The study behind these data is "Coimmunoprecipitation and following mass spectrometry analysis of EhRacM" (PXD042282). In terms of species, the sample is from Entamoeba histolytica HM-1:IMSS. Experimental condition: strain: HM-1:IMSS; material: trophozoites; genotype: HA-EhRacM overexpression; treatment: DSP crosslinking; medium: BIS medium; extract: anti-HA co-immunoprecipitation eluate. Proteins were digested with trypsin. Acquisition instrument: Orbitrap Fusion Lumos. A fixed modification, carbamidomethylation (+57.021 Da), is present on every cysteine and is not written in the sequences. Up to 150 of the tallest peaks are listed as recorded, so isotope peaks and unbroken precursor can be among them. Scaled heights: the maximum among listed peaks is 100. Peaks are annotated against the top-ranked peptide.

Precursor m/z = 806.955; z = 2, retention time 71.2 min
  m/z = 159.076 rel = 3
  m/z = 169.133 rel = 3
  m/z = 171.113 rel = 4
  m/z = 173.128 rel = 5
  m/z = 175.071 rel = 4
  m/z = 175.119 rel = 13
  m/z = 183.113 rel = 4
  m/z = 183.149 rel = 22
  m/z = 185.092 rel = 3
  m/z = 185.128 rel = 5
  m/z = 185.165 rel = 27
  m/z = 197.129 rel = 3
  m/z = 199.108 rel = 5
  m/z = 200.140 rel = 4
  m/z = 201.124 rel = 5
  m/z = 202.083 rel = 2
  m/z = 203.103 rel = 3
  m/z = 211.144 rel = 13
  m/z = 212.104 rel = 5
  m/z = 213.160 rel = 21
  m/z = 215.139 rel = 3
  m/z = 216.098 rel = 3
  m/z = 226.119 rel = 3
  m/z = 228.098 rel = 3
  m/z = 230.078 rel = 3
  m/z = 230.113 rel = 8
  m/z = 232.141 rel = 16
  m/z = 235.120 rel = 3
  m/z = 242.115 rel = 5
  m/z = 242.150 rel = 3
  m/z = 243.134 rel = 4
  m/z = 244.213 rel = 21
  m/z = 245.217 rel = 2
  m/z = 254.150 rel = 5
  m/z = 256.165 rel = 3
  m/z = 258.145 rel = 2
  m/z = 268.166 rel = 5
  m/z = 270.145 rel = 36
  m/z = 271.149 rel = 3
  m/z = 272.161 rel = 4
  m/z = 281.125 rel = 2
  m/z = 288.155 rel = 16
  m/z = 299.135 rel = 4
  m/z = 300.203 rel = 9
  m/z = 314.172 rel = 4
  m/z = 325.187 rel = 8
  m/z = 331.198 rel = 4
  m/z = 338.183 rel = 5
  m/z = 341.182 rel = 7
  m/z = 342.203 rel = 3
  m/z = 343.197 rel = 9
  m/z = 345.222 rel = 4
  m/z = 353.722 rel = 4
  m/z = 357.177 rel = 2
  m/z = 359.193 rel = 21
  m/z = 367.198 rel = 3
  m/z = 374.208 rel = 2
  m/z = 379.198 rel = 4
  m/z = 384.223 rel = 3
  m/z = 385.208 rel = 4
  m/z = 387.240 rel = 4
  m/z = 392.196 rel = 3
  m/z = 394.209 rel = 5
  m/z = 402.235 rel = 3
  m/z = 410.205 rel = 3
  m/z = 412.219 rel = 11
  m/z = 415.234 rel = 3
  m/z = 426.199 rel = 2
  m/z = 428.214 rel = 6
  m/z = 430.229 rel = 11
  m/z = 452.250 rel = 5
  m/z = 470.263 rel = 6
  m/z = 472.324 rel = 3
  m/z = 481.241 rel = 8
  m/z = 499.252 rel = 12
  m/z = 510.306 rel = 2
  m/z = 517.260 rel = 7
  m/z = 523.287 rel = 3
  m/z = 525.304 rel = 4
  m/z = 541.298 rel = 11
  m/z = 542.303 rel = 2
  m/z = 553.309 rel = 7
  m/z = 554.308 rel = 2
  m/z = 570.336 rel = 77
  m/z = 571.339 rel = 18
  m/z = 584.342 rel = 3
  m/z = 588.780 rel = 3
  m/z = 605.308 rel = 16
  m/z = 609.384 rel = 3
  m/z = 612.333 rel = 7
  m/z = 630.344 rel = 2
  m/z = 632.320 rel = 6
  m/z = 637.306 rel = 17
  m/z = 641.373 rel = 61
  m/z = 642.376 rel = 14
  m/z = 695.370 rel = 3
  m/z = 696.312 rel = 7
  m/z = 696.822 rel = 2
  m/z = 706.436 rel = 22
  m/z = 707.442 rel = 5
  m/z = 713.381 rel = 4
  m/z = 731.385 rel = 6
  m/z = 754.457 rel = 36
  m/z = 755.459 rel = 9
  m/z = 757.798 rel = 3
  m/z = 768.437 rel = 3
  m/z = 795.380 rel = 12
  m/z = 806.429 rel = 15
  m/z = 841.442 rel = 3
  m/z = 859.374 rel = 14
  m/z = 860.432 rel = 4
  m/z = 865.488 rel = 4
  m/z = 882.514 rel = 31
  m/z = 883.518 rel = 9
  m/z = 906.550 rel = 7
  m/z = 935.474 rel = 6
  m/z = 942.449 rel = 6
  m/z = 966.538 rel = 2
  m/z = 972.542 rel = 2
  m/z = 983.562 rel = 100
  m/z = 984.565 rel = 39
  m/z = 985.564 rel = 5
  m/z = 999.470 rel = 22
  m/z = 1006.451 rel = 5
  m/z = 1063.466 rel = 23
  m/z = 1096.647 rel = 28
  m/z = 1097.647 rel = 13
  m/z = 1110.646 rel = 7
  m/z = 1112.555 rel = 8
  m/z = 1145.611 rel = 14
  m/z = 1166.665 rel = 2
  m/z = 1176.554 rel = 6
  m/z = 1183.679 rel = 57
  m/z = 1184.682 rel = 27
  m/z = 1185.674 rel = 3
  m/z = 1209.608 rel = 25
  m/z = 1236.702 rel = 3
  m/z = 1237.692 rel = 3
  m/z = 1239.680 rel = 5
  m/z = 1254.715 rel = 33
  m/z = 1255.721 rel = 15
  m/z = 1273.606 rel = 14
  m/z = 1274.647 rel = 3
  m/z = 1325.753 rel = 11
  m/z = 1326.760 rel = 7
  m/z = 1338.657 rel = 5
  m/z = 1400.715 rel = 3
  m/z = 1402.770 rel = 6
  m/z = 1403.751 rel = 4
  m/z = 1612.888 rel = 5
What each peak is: [(159.076, "int. AS"), (171.113, "int. IG"), (173.128, "int. SL-CO"), (175.071, "b(2)"), (175.119, "y(1)"), (183.113, "int. SL-H2O"), (185.128, "int. LA"), (197.129, "int. IT-H2O"), (201.124, "int. SL"), (212.104, "int. TQ-H2O"), (215.139, "int. IT"), (226.119, "int. PQ"), (230.113, "int. TQ"), (232.141, "y(2)"), (242.150, "int. QI"), (254.150, "int. SLA-H2O"), (256.165, "int. LAA"), (270.145, "b(3)-H2O"), (271.149, "b(3)-H2O isotope"), (272.161, "int. SLA"), (288.155, "b(3)"), (325.187, "int. ITQ-H2O"), (331.198, "a(4)"), (341.182, "b(4)-H2O"), (343.197, "int. ITQ"), (345.222, "y(3)"), (359.193, "b(4)"), (402.235, "a(5)"), (412.219, "b(5)-H2O"), (430.229, "b(5)"), (499.252, "b(6)-H2O"), (517.260, "b(6)"), (553.309, "y(5)-NH3"), (554.308, "y(5)-NH3 isotope"), (570.336, "y(5)"), (571.339, "y(5) isotope"), (612.333, "b(7)-H2O"), (630.344, "b(7)"), (641.373, "y(6)"), (642.376, "y(6) isotope"), (713.381, "b(8)-H2O"), (754.457, "y(7)"), (755.459, "y(7) isotope"), (841.442, "b(9)-H2O"), (865.488, "y(8)-NH3"), (882.514, "y(8)"), (883.518, "y(8) isotope"), (966.538, "y(9)-NH3"), (972.542, "b(10)"), (983.562, "y(9)"), (984.565, "y(9) isotope"), (985.564, "y(9) 2nd isotope"), (1096.647, "y(10)"), (1097.647, "y(10) isotope"), (1183.679, "y(11)"), (1184.682, "y(11) isotope"), (1236.702, "y(12)-H2O"), (1254.715, "y(12)"), (1255.721, "y(12) isotope"), (1325.753, "y(13)"), (1326.760, "y(13) isotope")]
Match: SSLAASITQIAPQIGR - 99%
Modified residues: none; Theoretical neutral mass: 1611.8944 Da; Intensity explained: 59%; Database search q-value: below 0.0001; Protein match: HEAT repeat domain containing protein (EHI_124870, C4M981); Stretches of unproven order: P12-Q13
Another precursor seems to contribute: VLEPLGFYNM(ox)M(ox)LR/2 at m/z 807.91, with b(2) 213.160, b(3) 342.203, y(5) 696.312, y(6) 859.374, y(7) 1006.451, y(8) 1063.466, y(9) 1176.554, y(10) 1273.606